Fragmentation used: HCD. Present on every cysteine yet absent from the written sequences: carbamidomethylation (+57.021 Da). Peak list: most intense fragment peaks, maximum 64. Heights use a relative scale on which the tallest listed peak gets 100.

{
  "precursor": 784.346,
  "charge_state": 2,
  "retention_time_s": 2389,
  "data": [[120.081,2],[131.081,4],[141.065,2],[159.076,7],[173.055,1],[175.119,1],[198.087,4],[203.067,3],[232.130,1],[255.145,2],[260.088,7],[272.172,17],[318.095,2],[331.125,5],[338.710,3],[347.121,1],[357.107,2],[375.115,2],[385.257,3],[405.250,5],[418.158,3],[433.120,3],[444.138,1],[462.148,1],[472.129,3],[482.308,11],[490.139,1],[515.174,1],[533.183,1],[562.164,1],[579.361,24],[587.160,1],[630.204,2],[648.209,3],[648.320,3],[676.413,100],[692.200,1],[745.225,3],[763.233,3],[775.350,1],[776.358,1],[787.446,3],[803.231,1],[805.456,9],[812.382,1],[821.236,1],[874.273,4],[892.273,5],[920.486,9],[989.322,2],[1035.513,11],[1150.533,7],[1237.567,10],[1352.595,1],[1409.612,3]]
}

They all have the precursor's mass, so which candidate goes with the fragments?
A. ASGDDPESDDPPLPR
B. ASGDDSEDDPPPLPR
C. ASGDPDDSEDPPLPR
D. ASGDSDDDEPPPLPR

D

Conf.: firm
Ions assigned: {"676.413": "y6", "579.361": "y5", "272.172": "y2", "1035.513": "y9", "482.308": "y4", "1237.567": "y11", "805.456": "y7", "920.486": "y8", "1150.533": "y10", "159.076": "b2", "260.088": "internal SGD", "331.125": "b4", "405.250": "internal PPPL", "892.273": "b9", "198.087": "b3-18", "874.273": "b9-18", "131.081": "a2", "648.209": "b7", "745.225": "b8-18", "1409.612": "y13", "787.446": "y7-18", "763.233": "b8", "385.257": "y3", "433.120": "internal DSDD", "418.158": "b5", "203.067": "internal DS", "630.204": "b7-18", "141.065": "b2-18", "318.095": "internal DSD", "989.322": "b10", "255.145": "y2-17", "375.115": "internal GDSD", "175.119": "y1", "533.183": "b6", "347.121": "internal SGDS", "1352.595": "y12", "515.174": "b6-18", "173.055": "internal GD"}